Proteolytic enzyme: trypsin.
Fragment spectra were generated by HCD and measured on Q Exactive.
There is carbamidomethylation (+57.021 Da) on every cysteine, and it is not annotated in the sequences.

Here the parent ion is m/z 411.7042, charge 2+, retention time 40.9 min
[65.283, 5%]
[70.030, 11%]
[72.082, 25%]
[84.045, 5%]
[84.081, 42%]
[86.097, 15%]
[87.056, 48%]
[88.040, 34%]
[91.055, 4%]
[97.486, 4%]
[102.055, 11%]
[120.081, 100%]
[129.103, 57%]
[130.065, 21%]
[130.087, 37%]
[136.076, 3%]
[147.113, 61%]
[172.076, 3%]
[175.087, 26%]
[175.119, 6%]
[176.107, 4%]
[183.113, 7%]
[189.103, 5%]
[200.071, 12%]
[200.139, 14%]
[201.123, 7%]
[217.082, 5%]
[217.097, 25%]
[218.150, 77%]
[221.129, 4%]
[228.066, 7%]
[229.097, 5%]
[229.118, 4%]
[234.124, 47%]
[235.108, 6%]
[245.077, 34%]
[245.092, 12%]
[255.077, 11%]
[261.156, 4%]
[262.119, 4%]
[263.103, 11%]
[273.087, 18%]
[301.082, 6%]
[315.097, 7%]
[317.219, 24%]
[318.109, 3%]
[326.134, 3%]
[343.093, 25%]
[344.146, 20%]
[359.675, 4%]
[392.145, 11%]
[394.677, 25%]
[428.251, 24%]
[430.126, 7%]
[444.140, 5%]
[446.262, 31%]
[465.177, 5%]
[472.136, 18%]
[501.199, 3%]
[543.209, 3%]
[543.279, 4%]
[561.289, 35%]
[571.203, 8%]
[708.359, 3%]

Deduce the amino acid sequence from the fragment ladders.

The precursor sits at m/z 411.7042 with charge 2+, so the neutral mass is 821.394 Da.

y series, reading in from the C-terminus, initial value water plus a proton (19.018):
y1 147.113: +128.095 = K
y2 218.150: +71.037 = A
y3 317.219: +99.069 = V
y4 446.262: +129.043 = E
y5 561.289: +115.027 = D
y6 708.359: +147.070 = F
Interval from the last y ion to the full peptide (MH+): 114.04 = N

The peptide that matches is NFDEVAK, with a calculated mass of 821.392 Da.

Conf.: almost certain
Labelled peaks: 72.082 imm. V, 84.045 imm. E-H2O, 84.081 imm. K-NH3, 87.056 a1+, 88.040 imm. D, 102.055 imm. E, 120.081 imm. F, 129.103 y1-H2O+, 130.087 y1-NH3+, 147.113 y1+, 200.139 y2-H2O+, 201.123 y2-NH3+, 217.082 int DE-CO, 218.150 y2+, 229.118 int EV, 234.124 a2+, 235.108 int FD-CO, 245.077 int DE, 245.092 b2-NH3+, 262.119 b2+, 263.103 int FD, 317.219 y3+, 326.134 int DEV-H2O, 344.146 int DEV, 392.145 int FDE, 428.251 y4-H2O+, 446.262 y4+, 543.279 y5-H2O+, 561.289 y5+, 708.359 y6+